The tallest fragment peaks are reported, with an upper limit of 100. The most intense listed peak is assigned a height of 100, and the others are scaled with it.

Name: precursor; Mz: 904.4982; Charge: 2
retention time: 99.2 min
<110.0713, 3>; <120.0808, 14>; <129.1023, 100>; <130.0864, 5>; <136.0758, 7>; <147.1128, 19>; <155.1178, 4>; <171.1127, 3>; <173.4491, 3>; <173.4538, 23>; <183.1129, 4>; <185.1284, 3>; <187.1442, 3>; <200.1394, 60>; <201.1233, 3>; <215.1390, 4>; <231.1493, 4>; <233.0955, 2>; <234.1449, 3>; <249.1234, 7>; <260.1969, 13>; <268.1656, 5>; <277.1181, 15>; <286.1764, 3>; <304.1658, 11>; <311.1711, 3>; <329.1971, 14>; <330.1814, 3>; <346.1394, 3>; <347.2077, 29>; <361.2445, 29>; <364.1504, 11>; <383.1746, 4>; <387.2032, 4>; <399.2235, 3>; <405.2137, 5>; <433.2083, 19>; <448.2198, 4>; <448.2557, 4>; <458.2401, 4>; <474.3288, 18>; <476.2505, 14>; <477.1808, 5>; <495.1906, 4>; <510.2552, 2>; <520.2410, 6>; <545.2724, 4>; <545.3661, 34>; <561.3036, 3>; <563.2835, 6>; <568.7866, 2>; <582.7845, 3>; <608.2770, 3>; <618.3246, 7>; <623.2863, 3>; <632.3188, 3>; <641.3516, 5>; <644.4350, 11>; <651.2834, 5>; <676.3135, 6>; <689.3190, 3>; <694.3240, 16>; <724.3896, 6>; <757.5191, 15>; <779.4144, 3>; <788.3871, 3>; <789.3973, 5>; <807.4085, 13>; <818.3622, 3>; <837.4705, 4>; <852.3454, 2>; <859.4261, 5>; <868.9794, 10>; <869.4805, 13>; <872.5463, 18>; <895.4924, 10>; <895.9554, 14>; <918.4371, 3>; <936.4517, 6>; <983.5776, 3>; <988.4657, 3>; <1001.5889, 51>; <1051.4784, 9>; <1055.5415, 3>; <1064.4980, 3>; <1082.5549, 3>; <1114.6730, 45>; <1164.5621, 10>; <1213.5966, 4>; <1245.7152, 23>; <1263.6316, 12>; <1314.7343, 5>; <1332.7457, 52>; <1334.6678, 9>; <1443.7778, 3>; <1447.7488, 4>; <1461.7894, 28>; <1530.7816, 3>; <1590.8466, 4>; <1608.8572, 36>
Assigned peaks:
* 147.1128 = y1 +K
* 260.1969 = y2 +I
* 361.2445 = y3 +T
* 474.3288 = y4 +L
* 545.3661 = y5 +A
* 644.4350 = y6 +V
* 757.5191 = y7 +L
* 872.5463 = y8 +D
* 1001.5889 = y9 +E
* 1114.6730 = y10 +I
* 1245.7152 = y11 +M
* 1332.7457 = y12 +S
* 1461.7894 = y13 +E
* 1608.8572 = y14 +F
* 868.9794 = y15^2 +K
* 200.1394 = b2 +AK
* 347.2077 = b3 +F
* 476.2505 = b4 +E
* 563.2835 = b5 +S
* 694.3240 = b6 +M
* 807.4085 = b7 +I
* 936.4517 = b8 +E
* 1051.4784 = b9 +D
* 1164.5621 = b10 +L
* 582.7845 = b10^2
* 1263.6316 = b11 +V
* 632.3188 = b11^2
* 1334.6678 = b12 +A
* 1447.7488 = b13 +L
* 129.1023 = y1-18
* 130.0864 = y1-17
* 983.5776 = y9-18
* 1314.7343 = y12-18
* 1443.7778 = y13-18
* 1590.8466 = y14-18
* 183.1129 = b2-17
* 329.1971 = b3-18
* 330.1814 = b3-17
* 458.2401 = b4-18
* 545.2724 = b5-18
* 676.3135 = b6-18
* 789.3973 = b7-18
* 918.4371 = b8-18
* 1530.7816 = b14-18
* 448.2557 = a4
* 779.4144 = a7
* 895.4924 = prec-18^2
* 171.1127 = int(VA)
* 185.1284 = int(AL)
* 187.1442 = int(LT-28)
* 215.1390 = int(LT)
* 249.1234 = int(FE-28)
* 268.1656 = int(ALT-18)
* 277.1181 = int(FE)
* 286.1764 = int(ALT)
* 346.1394 = int(FES-18)
* 364.1504 = int(FES)
* 387.2032 = int(KFE-18)
* 399.2235 = int(DLVA)
* 405.2137 = int(KFE)
* 495.1906 = int(FESM)
* 120.0808 = imm F
* 869.4805 = y15^2+i
Peptide matches:
- AKFESMIEDLVALTIK: 0.99
Elemental formula: C82H138N18O25S
Mass error: +1.0 ppm
Matched intensity: 82%
From protein: Chaperone protein DnaK (dnaK, A0AA86AMD5)
Protein positions: 297-312
Organism: Sulfurospirillum multivorans
Observed mass: 1806.982 Da

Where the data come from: The study covers Sulfurospirillum multivorans and Sulfurospirillum cavolei NBRC 109482. Sample conditions: material: cells; extract: crude extract, short SDS gel cleanup. The proteins had been digested by trypsin. Instrument = Orbitrap Fusion; fragmentation = HCD.